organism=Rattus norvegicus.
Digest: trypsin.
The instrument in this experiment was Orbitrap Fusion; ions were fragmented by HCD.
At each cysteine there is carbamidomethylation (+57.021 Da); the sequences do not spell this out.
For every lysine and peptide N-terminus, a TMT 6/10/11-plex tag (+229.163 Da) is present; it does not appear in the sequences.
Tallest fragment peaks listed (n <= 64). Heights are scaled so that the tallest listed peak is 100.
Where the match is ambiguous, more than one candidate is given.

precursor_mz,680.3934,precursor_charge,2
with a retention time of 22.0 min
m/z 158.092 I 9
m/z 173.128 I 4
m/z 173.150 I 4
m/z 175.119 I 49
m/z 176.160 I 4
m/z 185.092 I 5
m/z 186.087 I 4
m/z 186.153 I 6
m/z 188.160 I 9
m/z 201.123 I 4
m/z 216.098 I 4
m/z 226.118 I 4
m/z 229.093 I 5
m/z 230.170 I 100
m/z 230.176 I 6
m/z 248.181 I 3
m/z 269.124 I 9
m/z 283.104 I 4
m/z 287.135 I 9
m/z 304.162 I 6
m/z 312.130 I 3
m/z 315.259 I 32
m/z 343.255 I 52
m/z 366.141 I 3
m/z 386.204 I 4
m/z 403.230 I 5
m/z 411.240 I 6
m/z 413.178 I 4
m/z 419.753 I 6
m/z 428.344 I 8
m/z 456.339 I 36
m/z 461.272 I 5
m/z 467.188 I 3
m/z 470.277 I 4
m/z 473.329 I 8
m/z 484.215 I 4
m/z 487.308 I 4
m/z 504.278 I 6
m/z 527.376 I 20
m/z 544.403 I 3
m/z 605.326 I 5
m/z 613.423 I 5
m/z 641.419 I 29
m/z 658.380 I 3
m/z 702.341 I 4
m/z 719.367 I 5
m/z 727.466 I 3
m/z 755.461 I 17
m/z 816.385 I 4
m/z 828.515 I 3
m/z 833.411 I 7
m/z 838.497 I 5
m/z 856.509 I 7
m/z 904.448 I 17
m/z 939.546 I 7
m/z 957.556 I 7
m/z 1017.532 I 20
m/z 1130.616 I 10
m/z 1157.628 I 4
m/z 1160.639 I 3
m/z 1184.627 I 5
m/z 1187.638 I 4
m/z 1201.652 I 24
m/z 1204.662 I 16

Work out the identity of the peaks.
y1+ +R	175.119
y2+ +E	304.162
y3+ +V	403.230
y4+ +T	504.278
y5+ +T	605.326
y6+ +N	719.367
y7+ +N	833.411
y8+ +A	904.448
y9+ +I	1017.532
b1+ +L	343.255
b2+ +I	456.339
b3+ +A	527.376
b4+ +N	641.419
b5+ +N	755.461
b6+ +T	856.509
b7+ +T	957.556
y1-NH3+	158.092
y2-NH3+	287.135
y3-NH3+	386.204
y6-NH3+	702.341
y7-NH3+	816.385
b6-H2O+	838.497
b7-H2O+	939.546
a1+	315.259
a2+	428.344
a4+	613.423
a5+	727.466
a6+	828.515
internal TV-CO	173.128
internal AN	186.087
internal TV	201.123
internal NT	216.098
internal NN	229.093
intact tag	230.170

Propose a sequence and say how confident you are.
#1 LIANNTTVER (high)